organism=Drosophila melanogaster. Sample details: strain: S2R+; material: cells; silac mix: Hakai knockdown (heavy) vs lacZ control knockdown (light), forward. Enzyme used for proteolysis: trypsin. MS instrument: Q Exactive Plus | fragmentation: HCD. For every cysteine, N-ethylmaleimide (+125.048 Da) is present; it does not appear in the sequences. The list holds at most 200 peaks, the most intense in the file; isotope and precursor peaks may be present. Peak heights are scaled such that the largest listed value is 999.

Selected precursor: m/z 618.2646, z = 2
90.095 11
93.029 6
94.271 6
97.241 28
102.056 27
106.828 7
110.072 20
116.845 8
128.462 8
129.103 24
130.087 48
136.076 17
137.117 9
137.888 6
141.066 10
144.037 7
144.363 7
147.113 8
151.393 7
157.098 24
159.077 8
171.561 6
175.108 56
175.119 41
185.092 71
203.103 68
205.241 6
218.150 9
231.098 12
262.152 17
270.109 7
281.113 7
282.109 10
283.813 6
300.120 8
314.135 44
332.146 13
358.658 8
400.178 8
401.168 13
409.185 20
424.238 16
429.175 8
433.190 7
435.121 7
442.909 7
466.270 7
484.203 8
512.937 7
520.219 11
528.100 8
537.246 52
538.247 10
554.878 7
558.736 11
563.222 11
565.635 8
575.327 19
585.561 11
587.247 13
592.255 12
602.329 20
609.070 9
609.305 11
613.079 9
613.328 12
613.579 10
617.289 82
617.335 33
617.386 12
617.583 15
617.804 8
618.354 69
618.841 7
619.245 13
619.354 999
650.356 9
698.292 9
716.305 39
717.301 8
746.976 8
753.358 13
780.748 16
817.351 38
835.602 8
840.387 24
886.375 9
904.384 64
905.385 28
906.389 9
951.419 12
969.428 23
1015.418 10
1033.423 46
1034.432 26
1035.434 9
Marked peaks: y1 175.119, y2 262.152, y5 716.305, y5²⁺ 358.658, y6 817.351, y7 904.384, y8 1033.423, b2 203.103, b3 332.146, y5-H2O 698.292, y6-H2O²⁺ 400.178, y7-H2O 886.375, y8-H2O 1015.418, y9-H2O²⁺ 558.736, b2-H2O 185.092, b3-H2O 314.135, b4-H2O 401.168, a2 175.108, int(TE) 231.098, immonium E 102.056, immonium Y 136.076, y7 M+1 905.385, y7 M+2 906.389, y8 M+1 1034.432, y8 M+2 1035.434
Peptide call: TTESTYQM[Dioxidation]SR
Confidence: 85%
Runners-up: other (confidence 15%)
Modifications: dioxidation on M8
Chemical formula: C48H78N14O22S
Monoisotopic mass: 1234.5136 Da
Precursor mass error: +0.9 ppm
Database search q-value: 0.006
Protein match: Protein ROP (Rop, Q07327)
Protein positions: 476-485
Observed mass: 1234.515 Da
Order not shown by the fragments: Y6-M8